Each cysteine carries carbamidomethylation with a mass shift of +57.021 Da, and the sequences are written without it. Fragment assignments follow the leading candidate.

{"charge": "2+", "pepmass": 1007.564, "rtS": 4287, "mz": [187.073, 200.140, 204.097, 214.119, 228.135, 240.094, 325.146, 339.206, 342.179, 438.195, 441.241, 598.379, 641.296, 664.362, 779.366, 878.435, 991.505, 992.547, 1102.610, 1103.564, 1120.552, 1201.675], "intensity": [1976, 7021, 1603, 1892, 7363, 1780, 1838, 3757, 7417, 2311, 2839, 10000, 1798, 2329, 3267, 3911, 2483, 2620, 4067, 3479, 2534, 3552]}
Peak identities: 200.140 a2, 214.119 internal-NV, 228.135 b2, 325.146 b3-17, 342.179 b3, 441.241 b4, 1102.610 y10, 1201.675 y11
Possible sequences:
1) NINVTTGLVSTNTTPQLLK - probable, 90%
Modifications: none; Chemical formula: C87H152N24O30; Calculated mass: 2013.1106 Da; Matched intensity: 45%; Bonds covered: 5 of 18; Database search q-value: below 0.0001; Taxon: Streptococcus pneumoniae; Residues the ladder does not order: N1-I2, T5-L8, S10-K19

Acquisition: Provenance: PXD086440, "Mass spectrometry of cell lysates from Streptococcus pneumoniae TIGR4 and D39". The study's record names Streptococcus pneumoniae TIGR4 and Streptococcus pneumoniae D39. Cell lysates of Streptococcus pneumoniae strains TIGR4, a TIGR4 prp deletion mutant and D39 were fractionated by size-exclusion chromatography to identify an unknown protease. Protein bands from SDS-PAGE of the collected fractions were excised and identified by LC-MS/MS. Recorded for this sample: strain: D39; genotype: wild type; material: cell lysate; extract: size-exclusion fractions 4-5, >10 kDa, SDS-PAGE band. Peptides were generated by digestion with trypsin. Instrument = Q Exactive HF.